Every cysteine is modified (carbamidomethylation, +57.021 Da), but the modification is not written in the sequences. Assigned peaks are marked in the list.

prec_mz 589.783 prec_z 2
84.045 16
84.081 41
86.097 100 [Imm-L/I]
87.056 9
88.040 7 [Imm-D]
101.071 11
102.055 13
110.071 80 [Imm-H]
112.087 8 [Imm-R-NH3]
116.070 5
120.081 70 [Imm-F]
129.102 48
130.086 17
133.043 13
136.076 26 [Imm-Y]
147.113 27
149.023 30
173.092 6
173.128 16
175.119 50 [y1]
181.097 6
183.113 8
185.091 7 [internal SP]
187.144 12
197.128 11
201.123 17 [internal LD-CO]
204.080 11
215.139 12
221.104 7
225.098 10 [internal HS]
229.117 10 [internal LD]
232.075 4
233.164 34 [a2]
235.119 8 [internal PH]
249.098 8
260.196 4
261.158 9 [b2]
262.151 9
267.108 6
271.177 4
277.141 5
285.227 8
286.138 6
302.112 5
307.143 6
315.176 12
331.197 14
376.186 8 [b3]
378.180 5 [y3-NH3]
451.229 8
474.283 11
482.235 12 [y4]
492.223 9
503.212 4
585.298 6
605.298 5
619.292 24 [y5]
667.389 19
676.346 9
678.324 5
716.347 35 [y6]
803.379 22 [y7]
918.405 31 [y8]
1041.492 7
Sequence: FLDSPHSGYR, probability 99%
Modifications: none
Calculated monoisotopic mass: 1177.5516 Da
Cleavages seen: 6 of 9
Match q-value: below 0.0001
Protein match: Putative p53 regulated pa26 nuclear protein sestrin (A0A3Q0KPB5)
Taxon: Schistosoma mansoni
Precursor neutral mass: 1177.551 Da
Residues whose order the peaks leave open: F1-L2, S7-Y9

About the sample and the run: This sample is of Schistosoma mansoni origin. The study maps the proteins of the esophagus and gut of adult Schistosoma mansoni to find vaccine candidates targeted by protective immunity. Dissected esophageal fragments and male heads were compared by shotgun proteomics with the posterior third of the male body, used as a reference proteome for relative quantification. Experimental condition: material: male posterior third (back end); time: adult, 45 days after mouse infection; sex: male. Digestion was done with trypsin.